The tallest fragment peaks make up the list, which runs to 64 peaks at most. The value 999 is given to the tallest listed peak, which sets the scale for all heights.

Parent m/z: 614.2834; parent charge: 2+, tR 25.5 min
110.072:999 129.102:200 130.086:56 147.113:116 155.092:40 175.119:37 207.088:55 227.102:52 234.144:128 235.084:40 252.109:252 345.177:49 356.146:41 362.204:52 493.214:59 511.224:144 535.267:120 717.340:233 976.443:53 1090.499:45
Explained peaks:
  110.072 immonium H
  129.102 y1-H2O
  130.086 y1-NH3
  147.113 y1
  227.102 internal PE
  234.144 y2
  235.084 b2-NH3
  252.109 b2
  345.177 y3-NH3
  356.146 internal PEE
  362.204 y3
  493.214 b5-H2O
  511.224 b5
  717.340 y6
  1090.499 y10
Call: HNSATPEEQSK
Probability: 99%
Precursor mass error: -0.4 ppm
Share of listed intensity explained: 89%
Bond coverage: 6 of 10
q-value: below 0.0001
Precursor neutral mass: 1226.552 Da
Residues the ladder does not order: S3-T5, P6-E8

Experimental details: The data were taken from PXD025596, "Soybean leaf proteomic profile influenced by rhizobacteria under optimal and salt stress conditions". This sample is of Glycine max origin. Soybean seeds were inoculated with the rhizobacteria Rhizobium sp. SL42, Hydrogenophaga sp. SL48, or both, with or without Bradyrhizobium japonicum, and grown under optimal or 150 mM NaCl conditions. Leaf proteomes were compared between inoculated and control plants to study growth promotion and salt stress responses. Sample details: material: leaf; setting: growth chamber, vermiculite; time: 28 days after planting. Proteins were proteolysed with trypsin. Acquisition was done on Q Exactive HF.